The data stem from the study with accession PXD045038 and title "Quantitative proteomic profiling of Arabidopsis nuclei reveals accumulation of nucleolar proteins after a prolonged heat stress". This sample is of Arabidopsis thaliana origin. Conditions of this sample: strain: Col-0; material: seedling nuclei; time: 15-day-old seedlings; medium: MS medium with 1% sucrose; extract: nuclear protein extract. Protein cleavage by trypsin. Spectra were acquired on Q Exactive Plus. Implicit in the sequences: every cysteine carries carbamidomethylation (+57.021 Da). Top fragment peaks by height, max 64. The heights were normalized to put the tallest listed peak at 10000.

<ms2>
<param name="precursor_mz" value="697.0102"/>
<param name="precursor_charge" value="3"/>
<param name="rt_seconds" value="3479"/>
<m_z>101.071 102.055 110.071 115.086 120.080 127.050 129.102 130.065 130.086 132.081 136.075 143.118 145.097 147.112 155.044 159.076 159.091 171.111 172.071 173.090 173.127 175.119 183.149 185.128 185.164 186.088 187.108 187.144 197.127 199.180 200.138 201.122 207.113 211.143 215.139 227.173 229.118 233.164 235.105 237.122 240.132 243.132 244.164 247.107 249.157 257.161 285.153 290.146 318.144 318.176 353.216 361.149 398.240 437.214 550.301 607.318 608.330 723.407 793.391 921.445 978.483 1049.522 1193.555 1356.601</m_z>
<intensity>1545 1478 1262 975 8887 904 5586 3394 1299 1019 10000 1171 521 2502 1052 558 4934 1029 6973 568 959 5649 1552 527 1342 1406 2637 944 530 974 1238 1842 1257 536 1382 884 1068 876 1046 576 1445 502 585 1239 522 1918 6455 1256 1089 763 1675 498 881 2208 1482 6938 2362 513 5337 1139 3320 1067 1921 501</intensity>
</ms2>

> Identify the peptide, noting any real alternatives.
1. GNLLYTAYGSAGQWGLFDR - 99%

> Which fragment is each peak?
immonium Y at 136.075, immonium F at 120.080, b2+ at 172.071, y5+ at 607.318, b3+ at 285.153, y1+ at 175.119, y6+ at 793.391, immonium W at 159.091, y8+ at 978.483, y3+ at 437.214, y11+ at 1193.555, a3+ at 257.161, immonium Q at 101.071, y4+ at 550.301, internal GQ at 186.088, y2+ at 290.146, internal GL-CO at 143.118, y7+ at 921.445, y9+ at 1049.522, b2-NH3+ at 155.044, internal GL at 171.111, internal LL-CO at 199.180, internal LL at 227.173, b4+ at 398.240, internal TA at 173.090, internal SA at 159.076, internal TA-CO at 145.097

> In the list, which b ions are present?
b2, b3 and b4.

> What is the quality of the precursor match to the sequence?
The m/z should be 697.0094 in theory, so the error is +1.1 ppm.

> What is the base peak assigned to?
m/z 136.075 is identified as immonium Y, representing the immonium ion of tyrosine.

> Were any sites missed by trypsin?
No missed sites.